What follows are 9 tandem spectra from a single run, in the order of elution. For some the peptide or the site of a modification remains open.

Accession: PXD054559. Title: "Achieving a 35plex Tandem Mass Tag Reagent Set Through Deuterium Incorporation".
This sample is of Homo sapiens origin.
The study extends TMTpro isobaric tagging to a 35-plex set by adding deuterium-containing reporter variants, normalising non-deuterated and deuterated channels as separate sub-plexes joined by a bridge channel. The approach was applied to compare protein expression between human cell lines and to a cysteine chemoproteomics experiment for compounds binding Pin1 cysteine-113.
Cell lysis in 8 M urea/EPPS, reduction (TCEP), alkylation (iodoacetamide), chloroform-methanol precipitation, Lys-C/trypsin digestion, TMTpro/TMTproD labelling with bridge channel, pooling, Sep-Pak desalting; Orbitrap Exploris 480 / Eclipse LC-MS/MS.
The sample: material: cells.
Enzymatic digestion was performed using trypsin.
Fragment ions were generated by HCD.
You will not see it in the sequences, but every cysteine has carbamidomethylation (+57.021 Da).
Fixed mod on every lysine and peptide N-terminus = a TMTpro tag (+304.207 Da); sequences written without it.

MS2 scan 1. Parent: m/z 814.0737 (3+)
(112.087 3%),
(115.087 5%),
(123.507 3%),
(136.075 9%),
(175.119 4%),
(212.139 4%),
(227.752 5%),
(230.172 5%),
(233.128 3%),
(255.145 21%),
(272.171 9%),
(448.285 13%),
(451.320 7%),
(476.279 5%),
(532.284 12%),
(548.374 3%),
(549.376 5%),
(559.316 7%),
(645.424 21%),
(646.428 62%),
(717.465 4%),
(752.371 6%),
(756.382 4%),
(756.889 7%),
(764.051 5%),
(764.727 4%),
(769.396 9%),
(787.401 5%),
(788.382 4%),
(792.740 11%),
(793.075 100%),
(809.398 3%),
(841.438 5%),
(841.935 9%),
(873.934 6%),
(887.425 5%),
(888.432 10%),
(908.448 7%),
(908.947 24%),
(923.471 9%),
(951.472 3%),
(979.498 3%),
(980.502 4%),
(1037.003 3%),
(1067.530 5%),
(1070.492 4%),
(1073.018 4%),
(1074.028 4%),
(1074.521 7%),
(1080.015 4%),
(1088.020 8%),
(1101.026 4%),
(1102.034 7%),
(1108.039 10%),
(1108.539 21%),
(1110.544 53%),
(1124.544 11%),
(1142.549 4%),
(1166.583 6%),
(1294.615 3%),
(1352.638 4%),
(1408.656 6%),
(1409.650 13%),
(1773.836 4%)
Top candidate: unassigned

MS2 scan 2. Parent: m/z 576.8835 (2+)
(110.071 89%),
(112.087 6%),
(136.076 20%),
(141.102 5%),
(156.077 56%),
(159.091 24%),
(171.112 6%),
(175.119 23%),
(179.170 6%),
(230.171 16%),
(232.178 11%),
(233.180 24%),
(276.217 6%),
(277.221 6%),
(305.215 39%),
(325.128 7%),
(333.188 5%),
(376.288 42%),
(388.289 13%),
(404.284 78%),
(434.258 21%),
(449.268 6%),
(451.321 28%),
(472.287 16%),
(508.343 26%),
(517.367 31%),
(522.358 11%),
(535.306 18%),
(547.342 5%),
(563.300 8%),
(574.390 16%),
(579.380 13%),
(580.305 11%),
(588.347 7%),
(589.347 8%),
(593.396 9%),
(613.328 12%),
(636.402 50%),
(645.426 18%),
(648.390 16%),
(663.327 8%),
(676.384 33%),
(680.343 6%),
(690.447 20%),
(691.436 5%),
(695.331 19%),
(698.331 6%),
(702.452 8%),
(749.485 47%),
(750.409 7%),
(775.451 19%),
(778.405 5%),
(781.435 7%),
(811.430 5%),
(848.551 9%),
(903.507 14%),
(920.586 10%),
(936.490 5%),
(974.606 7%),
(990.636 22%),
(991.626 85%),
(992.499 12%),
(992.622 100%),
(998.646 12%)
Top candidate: no peptide assigned

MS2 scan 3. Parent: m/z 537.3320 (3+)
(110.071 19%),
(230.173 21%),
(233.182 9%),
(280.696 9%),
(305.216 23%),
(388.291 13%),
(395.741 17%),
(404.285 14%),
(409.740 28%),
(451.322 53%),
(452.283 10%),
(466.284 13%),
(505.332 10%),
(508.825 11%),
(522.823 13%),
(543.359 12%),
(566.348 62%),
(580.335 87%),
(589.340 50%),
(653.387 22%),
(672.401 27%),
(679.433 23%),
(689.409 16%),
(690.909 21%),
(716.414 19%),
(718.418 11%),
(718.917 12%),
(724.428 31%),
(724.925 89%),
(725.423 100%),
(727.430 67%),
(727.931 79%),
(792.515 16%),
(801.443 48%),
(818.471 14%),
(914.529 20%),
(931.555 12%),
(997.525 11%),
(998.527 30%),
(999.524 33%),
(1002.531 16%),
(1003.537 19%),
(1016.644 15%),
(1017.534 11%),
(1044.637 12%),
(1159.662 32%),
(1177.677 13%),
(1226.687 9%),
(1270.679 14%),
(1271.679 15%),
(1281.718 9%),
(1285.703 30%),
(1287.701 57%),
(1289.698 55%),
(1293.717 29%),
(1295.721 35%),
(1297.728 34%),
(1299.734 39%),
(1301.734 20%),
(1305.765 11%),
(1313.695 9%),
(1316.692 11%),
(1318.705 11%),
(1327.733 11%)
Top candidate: VREELIDK
Assignment confidence: 90%
Annotation: 280.696 b2(2+); 305.216 whole tag; 404.285 b1; 409.740 b4(2+); 451.322 y1; 452.283 y5-18(2+); 466.284 b5(2+); 522.823 b6(2+); 543.359 b2-17; 566.348 y2; 580.335 b7(2+); 672.401 b3-17; 679.433 y3; 792.515 y4; 801.443 b4-17; 818.471 b4; 914.529 b5-17; 931.555 b5; 1016.644 a6; 1044.637 b6; 1159.662 b7

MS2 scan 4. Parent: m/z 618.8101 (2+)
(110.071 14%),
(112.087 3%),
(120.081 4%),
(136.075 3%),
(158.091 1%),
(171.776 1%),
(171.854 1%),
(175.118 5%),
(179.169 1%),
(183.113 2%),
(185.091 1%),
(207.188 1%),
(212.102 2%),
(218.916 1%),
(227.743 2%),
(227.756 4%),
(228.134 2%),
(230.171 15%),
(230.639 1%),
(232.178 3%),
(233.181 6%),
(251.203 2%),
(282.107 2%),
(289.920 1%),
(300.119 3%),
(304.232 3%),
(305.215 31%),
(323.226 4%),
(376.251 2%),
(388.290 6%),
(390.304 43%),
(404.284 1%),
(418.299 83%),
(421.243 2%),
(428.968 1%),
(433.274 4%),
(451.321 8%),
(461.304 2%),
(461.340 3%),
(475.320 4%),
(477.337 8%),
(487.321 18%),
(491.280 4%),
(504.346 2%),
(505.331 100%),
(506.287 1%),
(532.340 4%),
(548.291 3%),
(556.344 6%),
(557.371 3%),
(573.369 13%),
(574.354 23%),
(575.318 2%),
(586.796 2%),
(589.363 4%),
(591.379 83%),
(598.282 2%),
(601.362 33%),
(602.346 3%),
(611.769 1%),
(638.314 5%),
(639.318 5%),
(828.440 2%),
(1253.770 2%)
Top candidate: no peptide assigned

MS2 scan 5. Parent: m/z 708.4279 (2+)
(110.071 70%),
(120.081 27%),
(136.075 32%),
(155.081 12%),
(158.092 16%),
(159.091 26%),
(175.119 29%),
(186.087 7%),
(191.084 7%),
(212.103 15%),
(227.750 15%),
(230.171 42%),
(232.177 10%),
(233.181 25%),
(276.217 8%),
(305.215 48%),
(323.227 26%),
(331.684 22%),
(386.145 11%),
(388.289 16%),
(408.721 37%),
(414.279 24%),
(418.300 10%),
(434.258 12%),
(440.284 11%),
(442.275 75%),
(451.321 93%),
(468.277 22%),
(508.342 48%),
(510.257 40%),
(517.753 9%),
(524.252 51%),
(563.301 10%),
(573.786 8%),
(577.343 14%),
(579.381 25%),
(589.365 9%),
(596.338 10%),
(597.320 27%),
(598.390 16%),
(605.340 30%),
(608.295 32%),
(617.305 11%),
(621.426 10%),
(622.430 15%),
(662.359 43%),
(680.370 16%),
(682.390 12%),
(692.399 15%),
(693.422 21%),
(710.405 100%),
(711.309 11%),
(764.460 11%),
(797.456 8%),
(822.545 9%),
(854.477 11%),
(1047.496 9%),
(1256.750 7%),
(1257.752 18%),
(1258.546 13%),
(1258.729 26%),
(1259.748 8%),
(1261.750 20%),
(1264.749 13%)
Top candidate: none found

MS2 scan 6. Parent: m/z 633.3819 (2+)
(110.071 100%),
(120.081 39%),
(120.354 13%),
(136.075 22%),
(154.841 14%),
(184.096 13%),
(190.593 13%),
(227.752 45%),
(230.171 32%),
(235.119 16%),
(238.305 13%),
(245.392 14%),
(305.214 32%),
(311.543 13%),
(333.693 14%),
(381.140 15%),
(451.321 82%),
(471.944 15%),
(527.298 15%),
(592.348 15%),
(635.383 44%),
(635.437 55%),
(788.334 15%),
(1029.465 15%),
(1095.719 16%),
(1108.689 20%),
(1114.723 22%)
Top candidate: not identified

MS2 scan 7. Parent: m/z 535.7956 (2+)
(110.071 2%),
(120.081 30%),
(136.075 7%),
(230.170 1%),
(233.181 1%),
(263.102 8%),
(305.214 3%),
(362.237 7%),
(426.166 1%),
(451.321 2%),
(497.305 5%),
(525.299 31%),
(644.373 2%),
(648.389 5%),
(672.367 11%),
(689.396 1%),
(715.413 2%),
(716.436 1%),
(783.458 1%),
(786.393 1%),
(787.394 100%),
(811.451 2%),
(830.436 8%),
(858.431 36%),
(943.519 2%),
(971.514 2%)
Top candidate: unknown

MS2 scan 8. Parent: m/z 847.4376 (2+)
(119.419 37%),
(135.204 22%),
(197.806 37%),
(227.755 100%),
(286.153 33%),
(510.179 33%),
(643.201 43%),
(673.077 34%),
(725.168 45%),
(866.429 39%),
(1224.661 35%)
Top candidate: not identified

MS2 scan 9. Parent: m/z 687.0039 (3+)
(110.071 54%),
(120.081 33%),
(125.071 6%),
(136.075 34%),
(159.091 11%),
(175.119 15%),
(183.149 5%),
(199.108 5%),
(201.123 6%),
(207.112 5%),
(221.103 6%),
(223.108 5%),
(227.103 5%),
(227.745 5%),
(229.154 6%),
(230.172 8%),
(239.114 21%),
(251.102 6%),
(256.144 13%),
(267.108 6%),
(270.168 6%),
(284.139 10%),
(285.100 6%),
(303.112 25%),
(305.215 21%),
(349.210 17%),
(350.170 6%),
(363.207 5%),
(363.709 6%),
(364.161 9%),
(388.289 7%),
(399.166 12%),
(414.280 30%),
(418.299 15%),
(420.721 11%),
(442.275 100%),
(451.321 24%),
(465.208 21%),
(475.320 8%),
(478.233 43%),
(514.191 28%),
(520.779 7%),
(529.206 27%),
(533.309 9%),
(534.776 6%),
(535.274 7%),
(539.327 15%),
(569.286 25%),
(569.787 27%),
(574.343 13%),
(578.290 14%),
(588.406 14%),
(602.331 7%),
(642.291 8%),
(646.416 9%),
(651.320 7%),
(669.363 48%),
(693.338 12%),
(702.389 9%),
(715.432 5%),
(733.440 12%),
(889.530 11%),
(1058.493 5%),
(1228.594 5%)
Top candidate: no reliable match